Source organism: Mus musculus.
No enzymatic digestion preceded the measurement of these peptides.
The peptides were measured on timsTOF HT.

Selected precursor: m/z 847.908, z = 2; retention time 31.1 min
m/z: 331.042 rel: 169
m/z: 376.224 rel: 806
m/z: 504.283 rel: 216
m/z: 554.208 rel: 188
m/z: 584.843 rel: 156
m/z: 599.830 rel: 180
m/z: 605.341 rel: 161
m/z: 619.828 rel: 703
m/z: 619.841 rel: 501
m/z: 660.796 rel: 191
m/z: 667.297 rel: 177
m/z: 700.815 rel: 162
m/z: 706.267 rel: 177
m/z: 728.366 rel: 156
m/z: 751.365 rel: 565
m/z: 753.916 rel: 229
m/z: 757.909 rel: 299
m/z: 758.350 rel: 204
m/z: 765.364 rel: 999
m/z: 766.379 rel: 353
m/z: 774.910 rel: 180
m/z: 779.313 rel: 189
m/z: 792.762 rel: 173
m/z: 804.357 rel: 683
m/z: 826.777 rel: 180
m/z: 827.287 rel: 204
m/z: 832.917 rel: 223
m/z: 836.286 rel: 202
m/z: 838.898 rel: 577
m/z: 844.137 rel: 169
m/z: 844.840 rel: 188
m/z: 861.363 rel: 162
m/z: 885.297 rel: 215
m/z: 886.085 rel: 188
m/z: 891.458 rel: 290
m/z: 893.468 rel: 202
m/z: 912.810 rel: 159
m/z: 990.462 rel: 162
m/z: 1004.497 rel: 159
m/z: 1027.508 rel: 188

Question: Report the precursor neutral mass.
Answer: 1693.801 Da, found by subtracting 1.00728 from the m/z and multiplying the difference by 2.

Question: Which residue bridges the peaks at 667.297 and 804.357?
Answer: The two peaks differ by 137.060; this matches histidine (H), residue mass 137.059.

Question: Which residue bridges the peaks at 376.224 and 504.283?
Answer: A difference of 128.059 is observed; it matches glutamine (Q), residue mass 128.059.

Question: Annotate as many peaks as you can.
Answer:
mz,ion
765.364,b14++
376.224,y3
619.828,y11++
804.357,b7
838.898,prec-H2O++
891.458,y8
504.283,y4
554.208,b5
667.297,b6
861.363,b8

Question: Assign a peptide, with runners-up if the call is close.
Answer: [Gln->pyro-Glu]-QETDPLHGSKDQPLF [almost certain, 99%]

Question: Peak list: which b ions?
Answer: b5, b6, b7, b8 and b14.